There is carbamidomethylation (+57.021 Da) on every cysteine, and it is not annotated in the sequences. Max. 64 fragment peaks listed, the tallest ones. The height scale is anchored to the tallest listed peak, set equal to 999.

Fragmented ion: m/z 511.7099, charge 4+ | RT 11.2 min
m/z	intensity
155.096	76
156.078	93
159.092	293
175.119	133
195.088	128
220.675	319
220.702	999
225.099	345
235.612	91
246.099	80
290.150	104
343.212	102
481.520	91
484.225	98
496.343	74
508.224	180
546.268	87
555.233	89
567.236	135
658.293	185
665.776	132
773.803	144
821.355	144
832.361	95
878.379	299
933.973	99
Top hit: HSSWSEGEEHGYSSGHS(+27.99)R 80%
Precursor neutral mass: 2042.810 Da
Annotation:
y1+ 175.119
y2+ 290.150
y4+ 484.225
y6+ 658.293
y7+ 821.355
y8+ 878.379
y9++ 508.224
y12++ 665.776
b2+ 225.099
b5-H2O+ 567.236
internal HG 195.088
imm W 159.092

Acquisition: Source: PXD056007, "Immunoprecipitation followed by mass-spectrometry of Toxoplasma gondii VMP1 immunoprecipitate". Species sampled: Toxoplasma gondii RH. The sample: strain: RH TIR1; material: tachyzoites grown in human foreskin fibroblasts; genotype: parental (RHTIR1); treatment: no auxin (IAA); time: 48 h post-infection; extract: anti-HA immunoprecipitate. Protein cleavage by trypsin. Instrument and fragmentation method: Q Exactive HF, HCD.